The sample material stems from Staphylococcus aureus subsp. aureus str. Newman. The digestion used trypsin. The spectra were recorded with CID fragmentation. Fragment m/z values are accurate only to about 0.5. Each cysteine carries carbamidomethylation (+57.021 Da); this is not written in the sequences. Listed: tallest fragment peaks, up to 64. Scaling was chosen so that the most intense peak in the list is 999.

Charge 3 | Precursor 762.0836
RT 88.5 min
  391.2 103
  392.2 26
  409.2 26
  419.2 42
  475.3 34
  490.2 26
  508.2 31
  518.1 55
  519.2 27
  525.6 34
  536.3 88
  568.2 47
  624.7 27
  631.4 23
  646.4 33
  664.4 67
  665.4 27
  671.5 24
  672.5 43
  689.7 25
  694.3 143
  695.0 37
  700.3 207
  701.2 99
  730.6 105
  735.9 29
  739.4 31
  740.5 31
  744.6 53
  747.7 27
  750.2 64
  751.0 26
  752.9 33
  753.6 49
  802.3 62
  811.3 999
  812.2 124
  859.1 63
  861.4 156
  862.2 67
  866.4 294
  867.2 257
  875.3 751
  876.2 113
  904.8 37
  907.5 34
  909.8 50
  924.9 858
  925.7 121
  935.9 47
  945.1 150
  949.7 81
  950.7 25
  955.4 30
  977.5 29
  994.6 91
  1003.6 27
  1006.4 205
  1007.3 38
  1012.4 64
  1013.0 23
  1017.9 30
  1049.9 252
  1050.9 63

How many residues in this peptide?
Its length is 21 residues.

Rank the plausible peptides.
ADSYVQPFEIGKPIVSHVVAK
Probability: 99%

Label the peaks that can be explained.
419.2 = b4-H2O; 536.3 = b5; 646.4 = b6-H2O; 664.4 = b6; 665.4 = b6 M+1; 700.3 = y19³⁺; 811.3 = y15²⁺; 866.4 = b16²⁺ or y16-H2O²⁺; 875.3 = y16²⁺; 924.9 = y17²⁺; 949.7 = y9; 950.7 = y9 M+1; 1006.4 = y18²⁺; 1049.9 = y19²⁺

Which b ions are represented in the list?
b5 and b6.

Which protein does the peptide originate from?
Uncharacterized protein (NWMN_2091, A0A0H3KI57), residues 56 to 76.

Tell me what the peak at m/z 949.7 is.
For m/z 949.7, the assignment is y9: the last 9 residues (PIVSHVVAK), charge 1+.